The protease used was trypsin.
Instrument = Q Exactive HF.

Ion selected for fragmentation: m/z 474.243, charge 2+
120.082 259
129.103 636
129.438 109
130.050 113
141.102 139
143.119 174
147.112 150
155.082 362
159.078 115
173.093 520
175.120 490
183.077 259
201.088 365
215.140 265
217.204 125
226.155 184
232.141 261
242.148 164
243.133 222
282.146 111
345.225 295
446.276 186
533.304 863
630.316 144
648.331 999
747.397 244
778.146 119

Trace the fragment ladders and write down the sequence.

Since the precursor at m/z 474.243 has charge 2+, its neutral mass is 946.471 Da.

The y ladder begins at 19.018 (water plus a proton) and is read from the C-terminus:
y1 175.120: +156.102 = R
y2 232.141: +57.021 = G
y3 345.225: +113.084 = L/I
y4 446.276: +101.051 = T
y5 533.304: +87.028 = S
y6 648.331: +115.027 = D
y7 747.397: +99.066 = V
Whole peptide (MH+) minus the last y ion: 200.08 = possibly A + E, or C + P

So far the sequence reads (200.08 Da)VDSTLGR, with masses in place of the unread parts. L stands for leucine or isoleucine, which have the same mass.

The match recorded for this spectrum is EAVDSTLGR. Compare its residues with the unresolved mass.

200.08: EA, 200.080 by calculation
Its calculated mass is 946.472 Da, and the precursor gives 946.471.

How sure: 99%
Labelled peaks:
173.093 a2
175.120 y1
183.077 b2-H2O
201.088 b2
215.140 TL internal
232.141 y2
282.146 b3-H2O
345.225 y3
446.276 y4
533.304 y5
630.316 y6-H2O
648.331 y6
747.397 y7